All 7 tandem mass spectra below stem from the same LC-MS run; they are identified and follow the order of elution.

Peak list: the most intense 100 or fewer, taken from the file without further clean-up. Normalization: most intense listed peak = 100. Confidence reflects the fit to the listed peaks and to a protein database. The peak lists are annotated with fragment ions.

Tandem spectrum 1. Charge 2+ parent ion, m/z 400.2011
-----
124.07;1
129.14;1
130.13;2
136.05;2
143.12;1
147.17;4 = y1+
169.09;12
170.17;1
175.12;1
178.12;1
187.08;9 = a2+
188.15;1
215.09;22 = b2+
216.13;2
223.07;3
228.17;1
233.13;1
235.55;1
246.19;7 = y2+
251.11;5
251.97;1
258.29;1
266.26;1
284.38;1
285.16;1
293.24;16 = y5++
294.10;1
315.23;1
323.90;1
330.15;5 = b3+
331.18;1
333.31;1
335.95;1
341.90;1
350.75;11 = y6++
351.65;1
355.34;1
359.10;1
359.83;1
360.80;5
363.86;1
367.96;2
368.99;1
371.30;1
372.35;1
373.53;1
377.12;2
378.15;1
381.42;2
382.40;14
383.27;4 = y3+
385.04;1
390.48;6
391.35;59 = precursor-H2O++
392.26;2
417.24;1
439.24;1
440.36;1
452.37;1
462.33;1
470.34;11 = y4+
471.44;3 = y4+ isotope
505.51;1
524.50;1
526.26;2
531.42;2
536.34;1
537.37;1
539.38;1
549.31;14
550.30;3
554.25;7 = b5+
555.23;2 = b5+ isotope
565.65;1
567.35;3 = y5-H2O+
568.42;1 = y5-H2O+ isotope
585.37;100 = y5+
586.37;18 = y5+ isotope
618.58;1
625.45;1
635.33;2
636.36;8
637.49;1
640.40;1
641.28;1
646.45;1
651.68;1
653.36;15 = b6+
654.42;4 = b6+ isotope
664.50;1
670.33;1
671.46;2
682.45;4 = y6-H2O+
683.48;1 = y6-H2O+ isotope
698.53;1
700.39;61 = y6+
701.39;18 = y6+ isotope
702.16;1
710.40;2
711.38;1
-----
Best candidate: VDDSHVK - confident, 99%
Chemical formula: C33H54N10O13
Precursor error: +0.6 ppm
Organism: Butyrivibrio fibrisolvens

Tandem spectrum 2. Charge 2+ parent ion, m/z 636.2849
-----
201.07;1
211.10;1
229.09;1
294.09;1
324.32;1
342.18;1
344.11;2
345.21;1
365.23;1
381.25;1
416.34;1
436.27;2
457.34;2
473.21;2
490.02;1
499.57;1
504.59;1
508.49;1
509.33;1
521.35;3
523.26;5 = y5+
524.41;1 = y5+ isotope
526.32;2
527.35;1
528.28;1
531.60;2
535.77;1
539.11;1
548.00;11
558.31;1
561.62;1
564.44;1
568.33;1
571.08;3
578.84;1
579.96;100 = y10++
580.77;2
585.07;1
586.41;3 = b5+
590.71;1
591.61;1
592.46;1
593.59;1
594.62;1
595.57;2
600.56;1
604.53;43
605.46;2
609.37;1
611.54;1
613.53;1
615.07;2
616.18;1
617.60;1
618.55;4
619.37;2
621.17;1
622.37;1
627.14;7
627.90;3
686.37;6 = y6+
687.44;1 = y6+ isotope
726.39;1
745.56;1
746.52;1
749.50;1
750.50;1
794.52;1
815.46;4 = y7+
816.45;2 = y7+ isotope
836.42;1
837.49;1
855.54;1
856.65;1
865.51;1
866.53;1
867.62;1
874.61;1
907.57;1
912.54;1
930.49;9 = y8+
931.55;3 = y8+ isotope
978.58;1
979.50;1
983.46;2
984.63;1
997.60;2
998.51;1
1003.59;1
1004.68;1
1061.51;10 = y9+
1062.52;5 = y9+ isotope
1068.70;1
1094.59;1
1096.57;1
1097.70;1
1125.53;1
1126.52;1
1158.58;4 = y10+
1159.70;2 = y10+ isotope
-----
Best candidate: IPMDEYSAAM[Oxidation]K - confident, 99%
Chemical formula: C54H86N12O19S2
Precursor error: -1.7 ppm
Organism: Butyrivibrio fibrisolvens

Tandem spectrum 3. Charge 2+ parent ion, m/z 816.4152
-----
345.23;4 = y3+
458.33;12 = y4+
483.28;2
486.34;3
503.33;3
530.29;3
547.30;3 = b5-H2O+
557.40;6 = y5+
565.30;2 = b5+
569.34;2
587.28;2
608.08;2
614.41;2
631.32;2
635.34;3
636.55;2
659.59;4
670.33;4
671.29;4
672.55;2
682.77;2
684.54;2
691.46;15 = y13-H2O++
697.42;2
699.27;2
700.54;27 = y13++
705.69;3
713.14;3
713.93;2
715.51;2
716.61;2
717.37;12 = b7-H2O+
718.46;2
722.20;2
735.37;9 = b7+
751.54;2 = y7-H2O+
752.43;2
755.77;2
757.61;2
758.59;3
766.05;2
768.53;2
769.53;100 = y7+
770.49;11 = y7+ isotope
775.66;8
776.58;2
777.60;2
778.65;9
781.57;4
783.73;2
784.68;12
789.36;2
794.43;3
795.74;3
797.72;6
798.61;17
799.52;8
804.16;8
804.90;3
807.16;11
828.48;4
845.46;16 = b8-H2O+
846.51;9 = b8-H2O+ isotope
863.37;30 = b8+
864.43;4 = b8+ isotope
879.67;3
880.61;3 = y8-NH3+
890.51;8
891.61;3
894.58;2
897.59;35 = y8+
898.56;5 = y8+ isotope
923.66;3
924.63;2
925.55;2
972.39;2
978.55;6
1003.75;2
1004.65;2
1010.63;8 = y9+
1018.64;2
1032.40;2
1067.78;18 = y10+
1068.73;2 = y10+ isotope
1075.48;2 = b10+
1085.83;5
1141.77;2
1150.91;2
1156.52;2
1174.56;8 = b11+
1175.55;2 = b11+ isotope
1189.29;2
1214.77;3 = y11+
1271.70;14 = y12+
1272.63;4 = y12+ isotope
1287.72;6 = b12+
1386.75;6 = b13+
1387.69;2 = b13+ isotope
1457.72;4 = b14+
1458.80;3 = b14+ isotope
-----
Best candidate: TMQGM[Oxidation]GLQPDVIVAR - confident, 99%
Chemical formula: C68H118N20O22S2
Precursor error: -0.8 ppm
Organism: Butyrivibrio fibrisolvens

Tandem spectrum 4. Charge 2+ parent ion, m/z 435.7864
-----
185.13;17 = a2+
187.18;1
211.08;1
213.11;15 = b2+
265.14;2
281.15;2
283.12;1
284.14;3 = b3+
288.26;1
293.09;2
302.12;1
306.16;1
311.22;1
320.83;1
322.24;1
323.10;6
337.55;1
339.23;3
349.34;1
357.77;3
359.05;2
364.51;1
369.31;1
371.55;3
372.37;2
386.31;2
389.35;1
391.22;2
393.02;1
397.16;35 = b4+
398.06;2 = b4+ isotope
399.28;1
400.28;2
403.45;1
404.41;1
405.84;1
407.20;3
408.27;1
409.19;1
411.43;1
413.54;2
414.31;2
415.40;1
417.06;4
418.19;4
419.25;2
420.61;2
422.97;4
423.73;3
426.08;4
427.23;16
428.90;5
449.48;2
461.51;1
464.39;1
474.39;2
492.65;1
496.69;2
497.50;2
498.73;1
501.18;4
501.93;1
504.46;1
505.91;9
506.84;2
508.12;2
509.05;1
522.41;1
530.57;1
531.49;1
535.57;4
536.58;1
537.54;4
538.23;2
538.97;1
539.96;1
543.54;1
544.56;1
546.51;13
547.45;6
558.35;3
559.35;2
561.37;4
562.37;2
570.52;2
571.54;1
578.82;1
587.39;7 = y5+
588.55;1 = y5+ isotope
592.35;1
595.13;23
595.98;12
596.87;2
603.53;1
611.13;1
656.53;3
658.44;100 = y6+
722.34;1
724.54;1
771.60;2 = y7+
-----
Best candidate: VIAIDVIK - confident, 99%
Chemical formula: C41H75N9O11
Precursor error: -0.4 ppm
Organism: Butyrivibrio fibrisolvens

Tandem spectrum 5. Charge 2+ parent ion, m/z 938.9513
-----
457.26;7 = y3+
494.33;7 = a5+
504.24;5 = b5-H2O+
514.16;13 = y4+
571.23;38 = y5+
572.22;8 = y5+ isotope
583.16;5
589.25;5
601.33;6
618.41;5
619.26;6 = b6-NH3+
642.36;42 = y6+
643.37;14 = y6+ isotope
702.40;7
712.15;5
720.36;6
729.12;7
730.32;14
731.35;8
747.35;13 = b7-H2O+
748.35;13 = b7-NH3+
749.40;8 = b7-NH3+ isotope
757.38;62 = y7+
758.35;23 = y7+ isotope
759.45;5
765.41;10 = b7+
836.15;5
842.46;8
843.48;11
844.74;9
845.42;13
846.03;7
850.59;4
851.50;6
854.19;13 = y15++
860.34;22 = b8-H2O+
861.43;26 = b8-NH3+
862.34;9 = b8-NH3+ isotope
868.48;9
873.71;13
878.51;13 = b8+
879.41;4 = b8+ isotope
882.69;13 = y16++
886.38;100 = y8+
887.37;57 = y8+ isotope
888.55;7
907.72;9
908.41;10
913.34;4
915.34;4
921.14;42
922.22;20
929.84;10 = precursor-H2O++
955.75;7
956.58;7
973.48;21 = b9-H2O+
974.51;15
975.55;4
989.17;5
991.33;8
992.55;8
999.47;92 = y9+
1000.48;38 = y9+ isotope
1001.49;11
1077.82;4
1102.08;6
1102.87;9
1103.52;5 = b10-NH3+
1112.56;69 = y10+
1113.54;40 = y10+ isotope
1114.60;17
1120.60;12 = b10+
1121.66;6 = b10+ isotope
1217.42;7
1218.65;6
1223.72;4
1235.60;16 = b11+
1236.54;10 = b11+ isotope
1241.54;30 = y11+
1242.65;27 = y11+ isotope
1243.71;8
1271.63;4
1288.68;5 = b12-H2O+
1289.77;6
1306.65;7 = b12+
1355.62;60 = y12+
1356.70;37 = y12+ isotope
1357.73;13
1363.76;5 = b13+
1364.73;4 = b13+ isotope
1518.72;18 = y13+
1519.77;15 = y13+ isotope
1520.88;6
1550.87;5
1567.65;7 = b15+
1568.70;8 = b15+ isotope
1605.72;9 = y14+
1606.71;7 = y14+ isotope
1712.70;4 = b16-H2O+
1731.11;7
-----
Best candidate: IGTSYNELLEDAGGFYK - confident, 99%
Chemical formula: C85H125N19O29
Precursor error: -0.5 ppm
Organism: Butyrivibrio fibrisolvens

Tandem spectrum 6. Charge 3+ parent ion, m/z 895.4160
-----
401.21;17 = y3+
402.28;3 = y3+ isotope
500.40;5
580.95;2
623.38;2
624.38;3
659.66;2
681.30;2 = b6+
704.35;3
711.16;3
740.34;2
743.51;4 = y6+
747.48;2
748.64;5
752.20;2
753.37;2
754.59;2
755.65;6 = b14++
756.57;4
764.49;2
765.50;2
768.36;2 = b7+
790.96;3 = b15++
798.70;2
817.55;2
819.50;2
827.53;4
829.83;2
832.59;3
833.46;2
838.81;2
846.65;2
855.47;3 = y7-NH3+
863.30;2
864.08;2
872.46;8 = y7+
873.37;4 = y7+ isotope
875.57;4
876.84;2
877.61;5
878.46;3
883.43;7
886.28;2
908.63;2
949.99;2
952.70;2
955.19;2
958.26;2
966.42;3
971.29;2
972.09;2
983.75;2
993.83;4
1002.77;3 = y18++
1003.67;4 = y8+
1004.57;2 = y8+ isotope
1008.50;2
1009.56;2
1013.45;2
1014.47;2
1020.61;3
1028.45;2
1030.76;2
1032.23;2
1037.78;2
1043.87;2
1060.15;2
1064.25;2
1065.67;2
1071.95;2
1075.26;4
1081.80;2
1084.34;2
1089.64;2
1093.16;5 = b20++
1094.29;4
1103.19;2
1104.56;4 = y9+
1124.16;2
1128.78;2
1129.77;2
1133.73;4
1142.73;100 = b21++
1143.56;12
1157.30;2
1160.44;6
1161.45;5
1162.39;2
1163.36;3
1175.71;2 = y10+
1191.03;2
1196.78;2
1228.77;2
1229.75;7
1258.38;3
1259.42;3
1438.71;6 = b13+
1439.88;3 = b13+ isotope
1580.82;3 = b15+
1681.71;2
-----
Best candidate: LGVFTYSPEEDTVAATMEDQVPER - fairly confident, 90%
Chemical formula: C116H178N28O43S
Precursor error: -2.3 ppm
Organism: Butyrivibrio fibrisolvens

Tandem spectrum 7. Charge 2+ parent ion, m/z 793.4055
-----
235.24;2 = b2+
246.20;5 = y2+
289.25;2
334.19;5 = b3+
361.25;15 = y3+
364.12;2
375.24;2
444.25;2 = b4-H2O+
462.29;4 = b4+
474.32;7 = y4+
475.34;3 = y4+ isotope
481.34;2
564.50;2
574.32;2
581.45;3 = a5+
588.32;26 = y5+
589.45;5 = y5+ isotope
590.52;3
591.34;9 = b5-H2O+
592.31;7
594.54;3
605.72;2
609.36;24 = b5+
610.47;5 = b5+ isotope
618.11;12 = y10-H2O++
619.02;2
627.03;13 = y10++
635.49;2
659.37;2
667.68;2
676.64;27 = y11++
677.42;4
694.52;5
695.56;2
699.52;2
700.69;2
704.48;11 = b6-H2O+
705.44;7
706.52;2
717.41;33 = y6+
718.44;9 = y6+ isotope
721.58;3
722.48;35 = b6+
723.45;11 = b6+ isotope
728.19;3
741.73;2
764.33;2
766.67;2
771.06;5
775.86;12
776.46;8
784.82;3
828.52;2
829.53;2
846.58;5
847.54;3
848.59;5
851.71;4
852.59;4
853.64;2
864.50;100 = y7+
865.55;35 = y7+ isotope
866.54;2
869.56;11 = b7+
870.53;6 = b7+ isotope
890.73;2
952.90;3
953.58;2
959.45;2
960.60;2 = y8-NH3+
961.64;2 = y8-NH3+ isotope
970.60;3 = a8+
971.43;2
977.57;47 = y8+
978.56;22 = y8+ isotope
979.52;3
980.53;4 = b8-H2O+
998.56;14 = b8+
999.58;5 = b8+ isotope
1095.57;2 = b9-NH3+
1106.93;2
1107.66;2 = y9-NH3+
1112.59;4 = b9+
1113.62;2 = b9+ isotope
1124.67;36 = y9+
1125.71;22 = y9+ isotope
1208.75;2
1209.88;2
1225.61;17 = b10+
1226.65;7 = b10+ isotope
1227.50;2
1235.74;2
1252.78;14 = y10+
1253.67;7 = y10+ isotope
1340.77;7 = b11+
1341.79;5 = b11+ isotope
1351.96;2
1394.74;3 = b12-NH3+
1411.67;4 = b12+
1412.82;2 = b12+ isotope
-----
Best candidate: SFVQFIFENLDAR - confident, 99%
Chemical formula: C74H108N18O21
Precursor error: +1.8 ppm
Organism: Butyrivibrio fibrisolvens

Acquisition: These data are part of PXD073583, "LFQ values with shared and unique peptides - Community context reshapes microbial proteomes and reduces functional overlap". Synthetic consortia of gut-derived bacteria were grown as single cultures, pairwise cultures and four-member communities in YCFA medium with wheat straw fiber or fructose as the carbon source. Proteomes of cell pellets and supernatants were profiled to test how community partners, versus carbon source, shape each species' protein abundance and functional overlap. Recorded for this sample: medium: YCFA medium. Digestion enzyme: trypsin. Tandem mass spectra were obtained by CID. The fragment scans are low resolution (about ±0.5 m/z).